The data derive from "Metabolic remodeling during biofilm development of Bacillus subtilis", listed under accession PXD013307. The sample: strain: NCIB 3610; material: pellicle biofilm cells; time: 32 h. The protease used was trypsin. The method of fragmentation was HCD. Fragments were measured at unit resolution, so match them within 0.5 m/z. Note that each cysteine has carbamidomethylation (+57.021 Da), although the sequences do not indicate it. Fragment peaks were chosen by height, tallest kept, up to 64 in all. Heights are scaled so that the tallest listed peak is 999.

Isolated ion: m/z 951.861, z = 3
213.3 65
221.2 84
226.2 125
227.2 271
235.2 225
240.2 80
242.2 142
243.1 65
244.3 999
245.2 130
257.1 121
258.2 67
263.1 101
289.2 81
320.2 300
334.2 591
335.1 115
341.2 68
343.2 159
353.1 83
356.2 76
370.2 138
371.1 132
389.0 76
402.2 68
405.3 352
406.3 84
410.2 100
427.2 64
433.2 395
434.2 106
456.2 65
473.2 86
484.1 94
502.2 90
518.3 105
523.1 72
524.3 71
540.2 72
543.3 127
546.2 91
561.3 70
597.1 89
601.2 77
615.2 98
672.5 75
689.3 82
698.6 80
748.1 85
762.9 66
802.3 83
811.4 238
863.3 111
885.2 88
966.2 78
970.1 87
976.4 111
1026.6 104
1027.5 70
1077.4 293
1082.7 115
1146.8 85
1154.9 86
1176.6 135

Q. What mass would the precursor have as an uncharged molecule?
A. Neutral mass: 2852.561 Da; formula: (m/z − 1.00728) × 3.

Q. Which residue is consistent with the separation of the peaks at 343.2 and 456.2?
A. The difference is 113.0, which corresponds to leucine or isoleucine (L/I), residue mass 113.1.

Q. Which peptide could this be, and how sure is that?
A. IGYVIQQIGLFPHM(+15.99)TIQQNISLVPK
ID confidence: 99%
Alternatives: none

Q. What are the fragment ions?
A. 226.2 [y2-H2O], 244.3 [y2], 334.2 [b3], 343.2 [y3], 405.3 [a4], 433.2 [b4], 434.2 [b4 iso1], 456.2 [y4], 518.3 [a5], 543.3 [y5], 546.2 [b5], 762.9 [y13++], 802.3 [b7], 811.4 [y14++], 885.2 [y15++], 1026.6 [y9], 1027.5 [y9 iso1], 1154.9 [y20++]

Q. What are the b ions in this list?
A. b3, b4, b5 and b7.

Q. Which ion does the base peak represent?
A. m/z 244.3 corresponds to y2, i.e. the last 2 residues (PK), charge 1+.

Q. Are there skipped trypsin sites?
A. No missed sites.